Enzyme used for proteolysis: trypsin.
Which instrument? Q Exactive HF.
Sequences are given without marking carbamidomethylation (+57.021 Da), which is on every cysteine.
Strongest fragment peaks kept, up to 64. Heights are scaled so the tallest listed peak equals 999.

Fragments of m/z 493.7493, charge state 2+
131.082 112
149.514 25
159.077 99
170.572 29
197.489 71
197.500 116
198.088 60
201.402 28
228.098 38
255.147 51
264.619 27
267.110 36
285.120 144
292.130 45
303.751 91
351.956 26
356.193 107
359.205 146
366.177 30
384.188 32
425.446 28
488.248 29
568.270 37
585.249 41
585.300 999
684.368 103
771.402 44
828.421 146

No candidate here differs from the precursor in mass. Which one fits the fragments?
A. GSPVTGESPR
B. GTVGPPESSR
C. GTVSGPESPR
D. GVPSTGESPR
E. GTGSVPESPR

The answer is E. Per candidate, the matched b and y ions number 2 for A, 2 for B, 5 for C, 2 for D and 7 for E.

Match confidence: 0.99
Interpreted peaks: 359.205: y3, 488.248: y4, 585.300: y5, 684.368: y6, 771.402: y7, 828.421: y8, 159.077: b2, 255.147: y2-NH3, 568.270: y5-NH3, 198.088: b3-H2O, 285.120: b4-H2O, 384.188: b5-H2O, 131.082: a2